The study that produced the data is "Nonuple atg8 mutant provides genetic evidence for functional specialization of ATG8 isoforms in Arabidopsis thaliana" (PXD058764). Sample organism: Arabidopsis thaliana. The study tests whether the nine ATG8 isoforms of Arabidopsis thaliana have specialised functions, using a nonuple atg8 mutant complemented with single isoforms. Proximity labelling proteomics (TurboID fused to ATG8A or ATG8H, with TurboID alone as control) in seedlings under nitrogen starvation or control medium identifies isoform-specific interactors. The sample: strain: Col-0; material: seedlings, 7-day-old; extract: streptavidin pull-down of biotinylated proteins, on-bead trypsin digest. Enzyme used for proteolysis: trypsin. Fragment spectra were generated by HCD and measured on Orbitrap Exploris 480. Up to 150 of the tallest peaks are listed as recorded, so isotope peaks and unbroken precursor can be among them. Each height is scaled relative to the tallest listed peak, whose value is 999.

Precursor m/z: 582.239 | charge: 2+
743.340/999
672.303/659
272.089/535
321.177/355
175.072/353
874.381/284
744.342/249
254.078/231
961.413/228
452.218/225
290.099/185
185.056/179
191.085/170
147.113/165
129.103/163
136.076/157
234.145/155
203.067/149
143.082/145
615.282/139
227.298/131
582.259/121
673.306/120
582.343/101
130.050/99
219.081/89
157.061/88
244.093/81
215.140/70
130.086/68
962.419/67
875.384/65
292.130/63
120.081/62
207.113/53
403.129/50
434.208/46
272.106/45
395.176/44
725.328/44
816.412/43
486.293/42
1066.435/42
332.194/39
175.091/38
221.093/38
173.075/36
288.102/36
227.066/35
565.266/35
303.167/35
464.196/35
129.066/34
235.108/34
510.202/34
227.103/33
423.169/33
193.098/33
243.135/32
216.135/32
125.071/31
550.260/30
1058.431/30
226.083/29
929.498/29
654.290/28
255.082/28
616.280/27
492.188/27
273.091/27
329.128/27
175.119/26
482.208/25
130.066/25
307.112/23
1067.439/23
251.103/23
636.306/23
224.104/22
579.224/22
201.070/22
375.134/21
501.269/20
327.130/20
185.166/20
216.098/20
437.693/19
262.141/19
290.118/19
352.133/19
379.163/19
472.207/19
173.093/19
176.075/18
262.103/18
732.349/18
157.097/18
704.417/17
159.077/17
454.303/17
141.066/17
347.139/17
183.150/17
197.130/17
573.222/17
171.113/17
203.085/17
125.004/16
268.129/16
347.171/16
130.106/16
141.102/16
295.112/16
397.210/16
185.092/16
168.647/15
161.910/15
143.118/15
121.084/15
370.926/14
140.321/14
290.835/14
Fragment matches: y1 +K at 147.113; y2 +S at 234.145; y3 +S at 321.177; y4 +M at 452.218; y5 +Y at 615.282; y6 +G at 672.303; y7 +A at 743.340; y8 +M at 874.381; y8 2+ at 437.693; y9 +S at 961.413; b2 +DS at 203.067; b3 +S at 290.099; y1-H2O at 129.103; y1-NH3 at 130.086; y2-H2O at 216.135; y3-H2O at 303.167; y4-H2O at 434.208; y6-H2O at 654.290; y7-H2O at 725.328; y9-H2O 2+ at 472.207; b2-H2O at 185.056; b3-H2O at 272.089; b4-H2O at 403.129; a2 at 175.072; a3 at 262.103; int AG at 129.066; int MA-CO at 175.091; int SM-CO at 191.085; int GY-CO at 193.098; int SM-H2O at 201.070; int MA at 203.085; int SM at 219.081; int GY at 221.093; int SMA-H2O at 272.106; int SMA at 290.118; int AGY at 292.130; int YM at 295.112; int SMAG at 347.139; int GYM at 352.133; int MAGY at 423.169; Y immonium at 136.076; a2 isotope at 176.075; b3-H2O isotope at 273.091; y5 isotope at 616.280; y6 isotope at 673.306; y7 isotope at 744.342; y8 isotope at 875.384; y9 isotope at 962.419
Leading candidate: DSSMAGYMSSK (confident, 99%)
Modified residues: none; Chemical formula: C46H74N12O19S2; Intensity explained: 71%; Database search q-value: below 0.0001; Order not fixed by the main ion series: D1-S2